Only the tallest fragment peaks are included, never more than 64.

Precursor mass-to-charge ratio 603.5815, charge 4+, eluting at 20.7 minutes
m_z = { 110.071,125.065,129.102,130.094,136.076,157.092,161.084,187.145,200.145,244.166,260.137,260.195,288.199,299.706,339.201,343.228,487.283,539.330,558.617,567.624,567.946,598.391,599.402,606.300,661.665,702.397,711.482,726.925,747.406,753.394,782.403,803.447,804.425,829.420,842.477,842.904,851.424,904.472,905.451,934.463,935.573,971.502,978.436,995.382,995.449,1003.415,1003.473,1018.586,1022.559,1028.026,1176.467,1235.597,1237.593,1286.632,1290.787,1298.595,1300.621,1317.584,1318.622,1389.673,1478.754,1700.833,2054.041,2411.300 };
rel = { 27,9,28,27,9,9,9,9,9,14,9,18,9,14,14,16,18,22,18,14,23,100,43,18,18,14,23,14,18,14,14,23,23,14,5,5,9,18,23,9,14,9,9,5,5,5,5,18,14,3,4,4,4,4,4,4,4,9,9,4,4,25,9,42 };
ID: GVGPHKDHMYLQLSHIPAAVLK
Probability correct: 90%
Lower-ranked matches: none close
Modified residues: none
Formula: C110H175N31O28S
Theoretical neutral mass: 2410.2944 Da
Matched intensity: 38%
Bond coverage: 7 of 21
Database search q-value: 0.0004
Neutral mass: 2410.297 Da
Residues whose order the peaks leave open: G1-M9, Y10-L11, Q12-L13, P17-V20, L21-K22
Matched peaks: imm H (110.071) | a2 (129.102) | imm Y (136.076) | y2 (260.195) | y6²⁺ (299.706) | int PAAV (339.201) | b15³⁺ (567.624) | y6 (598.391) | y7 (711.482) | y13²⁺ (726.925) | b14²⁺ (782.403) | y9 (935.573) | b11 (1235.597) | b15 (1700.833) | parent (2411.300)

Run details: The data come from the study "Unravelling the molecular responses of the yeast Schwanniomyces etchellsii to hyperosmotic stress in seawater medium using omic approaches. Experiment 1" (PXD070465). Sample details: organism: Schwanniomyces etchellsii; strain: CECT 11406; material: yeast cells. Digestion protease: trypsin. MS instrument: TripleTOF 6600+.